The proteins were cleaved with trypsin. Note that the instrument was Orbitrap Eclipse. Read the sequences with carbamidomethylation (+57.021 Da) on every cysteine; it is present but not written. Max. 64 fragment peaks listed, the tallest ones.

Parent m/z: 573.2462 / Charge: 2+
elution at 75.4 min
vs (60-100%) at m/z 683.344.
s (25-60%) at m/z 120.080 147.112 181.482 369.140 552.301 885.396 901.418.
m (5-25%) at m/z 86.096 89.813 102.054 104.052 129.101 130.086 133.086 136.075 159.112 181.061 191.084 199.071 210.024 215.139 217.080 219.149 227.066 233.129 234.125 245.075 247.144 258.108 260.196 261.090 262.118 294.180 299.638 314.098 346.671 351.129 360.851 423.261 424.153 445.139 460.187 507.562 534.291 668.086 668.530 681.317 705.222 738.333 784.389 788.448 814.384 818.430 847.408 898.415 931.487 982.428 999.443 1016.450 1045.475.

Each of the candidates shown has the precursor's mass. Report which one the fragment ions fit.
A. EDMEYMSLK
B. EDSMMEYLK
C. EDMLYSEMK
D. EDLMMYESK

B
Matched b and y ion counts: 5 for A, 9 for B, 4 for C and 4 for D.

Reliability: 99%
Peak annotations: 86.096 imm. L/I | 102.054 a1+ | 104.052 imm. M | 129.101 y1-H2O+ | 130.086 y1-NH3+ | 136.075 imm. Y | 147.112 y1+ | 217.080 a2+ | 227.066 b2-H2O+ | 245.075 b2+ | 260.196 y2+ | 261.090 int. ME | 314.098 b3-H2O+ | 423.261 y3+ | 424.153 int. MEY | 445.139 b4-H2O+ | 534.291 y4-H2O+ | 552.301 y4+ | 683.344 y5+ | 705.222 b6-H2O+ | 814.384 y6+ | 901.418 y7+ | 1016.450 y8+